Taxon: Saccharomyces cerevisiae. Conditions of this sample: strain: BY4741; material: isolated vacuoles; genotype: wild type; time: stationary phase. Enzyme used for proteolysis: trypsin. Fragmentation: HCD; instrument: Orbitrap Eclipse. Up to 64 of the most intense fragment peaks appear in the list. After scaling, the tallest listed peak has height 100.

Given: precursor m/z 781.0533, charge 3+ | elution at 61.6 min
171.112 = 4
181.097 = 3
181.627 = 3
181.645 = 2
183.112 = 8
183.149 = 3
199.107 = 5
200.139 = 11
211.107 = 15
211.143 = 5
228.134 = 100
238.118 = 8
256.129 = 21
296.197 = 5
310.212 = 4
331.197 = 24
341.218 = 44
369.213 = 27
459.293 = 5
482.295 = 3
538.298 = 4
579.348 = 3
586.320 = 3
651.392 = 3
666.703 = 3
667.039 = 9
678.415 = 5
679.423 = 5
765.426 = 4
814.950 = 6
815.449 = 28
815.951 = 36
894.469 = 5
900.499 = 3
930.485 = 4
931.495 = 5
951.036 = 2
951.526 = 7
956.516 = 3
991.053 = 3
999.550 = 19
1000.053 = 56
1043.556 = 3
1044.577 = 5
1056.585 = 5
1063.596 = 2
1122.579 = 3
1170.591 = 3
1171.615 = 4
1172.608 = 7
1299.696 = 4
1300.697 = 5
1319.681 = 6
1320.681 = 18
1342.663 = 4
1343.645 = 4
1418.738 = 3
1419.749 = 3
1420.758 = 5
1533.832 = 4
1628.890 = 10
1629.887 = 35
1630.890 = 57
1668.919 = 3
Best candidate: GLVC(cam)VENNIGYDLENLSLYR (prob. 90%)
Calculated mass: 2340.1420 Da; Precursor error: -1.7 ppm; Taxon: Saccharomyces cerevisiae; Residues whose order the peaks leave open: G1-L2, V3-I9, G10-Y11, D12-L13, N15-L16, S17-R20
Peaks accounted for:
538.298  y4
765.426  y6 +NL
894.469  y7 +E
1122.579  y9 +DL
1342.663  y11 +GY
171.112  b2 +GL